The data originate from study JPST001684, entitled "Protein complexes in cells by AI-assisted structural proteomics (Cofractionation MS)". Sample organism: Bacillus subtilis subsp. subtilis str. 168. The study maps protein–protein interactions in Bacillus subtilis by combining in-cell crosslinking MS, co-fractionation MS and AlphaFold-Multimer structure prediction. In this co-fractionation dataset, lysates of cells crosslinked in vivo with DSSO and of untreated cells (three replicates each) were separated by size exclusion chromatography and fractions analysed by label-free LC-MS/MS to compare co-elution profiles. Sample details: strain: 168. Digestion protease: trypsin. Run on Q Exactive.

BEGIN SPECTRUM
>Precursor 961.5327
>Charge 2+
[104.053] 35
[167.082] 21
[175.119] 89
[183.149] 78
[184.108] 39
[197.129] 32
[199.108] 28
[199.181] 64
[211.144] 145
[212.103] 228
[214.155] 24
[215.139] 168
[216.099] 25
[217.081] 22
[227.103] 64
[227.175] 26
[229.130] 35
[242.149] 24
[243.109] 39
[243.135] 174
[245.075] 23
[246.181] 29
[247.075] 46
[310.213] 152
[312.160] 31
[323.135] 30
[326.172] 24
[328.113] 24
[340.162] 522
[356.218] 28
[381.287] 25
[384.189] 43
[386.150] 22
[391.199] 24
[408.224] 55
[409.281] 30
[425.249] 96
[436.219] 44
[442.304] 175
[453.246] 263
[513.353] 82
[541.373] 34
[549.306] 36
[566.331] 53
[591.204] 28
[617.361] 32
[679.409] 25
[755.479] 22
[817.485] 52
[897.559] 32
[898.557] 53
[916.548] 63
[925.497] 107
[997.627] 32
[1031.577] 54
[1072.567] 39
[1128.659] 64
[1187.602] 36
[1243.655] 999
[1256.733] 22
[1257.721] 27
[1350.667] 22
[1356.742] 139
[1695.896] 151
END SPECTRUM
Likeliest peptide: LLPNQLPDDVSITLIDR
How sure: firm, 99%
Alternatives: -
Modified residues: none; Elemental formula: C85H144N22O28; Intensity explained: 50%; Cleavages seen: 8 of 16; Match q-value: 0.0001; Species: Bacillus subtilis
Interpreted peaks:
  175.119 y1
  617.361 y5
  817.485 y7
  916.548 y8
  1031.577 y9
  1243.655 y11
  1356.742 y12
  1695.896 y15
  227.175 b2
  566.331 b5
  679.409 b6
  549.306 b5-NH3
  199.181 a2
  326.172 int(LPD)
  328.113 int(PDD)
  340.162 int(PNQ)
  453.246 int(LPNQ)